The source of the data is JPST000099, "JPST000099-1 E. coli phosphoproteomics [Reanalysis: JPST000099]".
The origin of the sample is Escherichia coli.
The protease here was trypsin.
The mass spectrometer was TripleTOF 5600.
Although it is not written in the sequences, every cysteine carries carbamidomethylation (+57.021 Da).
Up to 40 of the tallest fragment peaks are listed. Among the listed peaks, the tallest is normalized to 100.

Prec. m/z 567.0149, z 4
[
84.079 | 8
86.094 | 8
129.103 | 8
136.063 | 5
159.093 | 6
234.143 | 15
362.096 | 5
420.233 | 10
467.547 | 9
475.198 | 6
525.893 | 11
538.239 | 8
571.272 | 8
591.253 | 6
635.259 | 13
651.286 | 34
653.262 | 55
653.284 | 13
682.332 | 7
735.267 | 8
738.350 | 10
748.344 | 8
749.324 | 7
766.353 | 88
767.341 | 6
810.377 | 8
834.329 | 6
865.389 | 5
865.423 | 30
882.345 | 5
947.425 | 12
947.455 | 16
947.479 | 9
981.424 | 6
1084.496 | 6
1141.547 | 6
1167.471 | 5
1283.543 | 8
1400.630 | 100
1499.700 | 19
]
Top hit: KYDMDLVVCGHHQDFWSK
Match confidence: very strong
PTMs: only the fixed ones; Calculated monoisotopic mass: 2264.0143 Da; Mass error: +7.1 ppm; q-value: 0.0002; Organism: Escherichia coli; Measured neutral mass: 2264.030 Da; Residues whose order the peaks leave open: K1-M4, D14-F15, S17-K18
Annotation:
ion	m/z
imm L/I	86.094
y1-H2O	129.103
imm W	159.093
y2	234.143
y3	420.233
y11³⁺	467.547
b4	538.239
y9²⁺	571.272
b5-H2O	635.259
y10²⁺	651.286
b5	653.262
y5	682.332
b6-H2O	748.344
b6-NH3	749.324
b6	766.353
y6	810.377
b7	865.423
y7	947.425
b8-NH3	947.455
y8	1084.496
y9	1141.547
y10-H2O	1283.543
y11	1400.630
y12	1499.700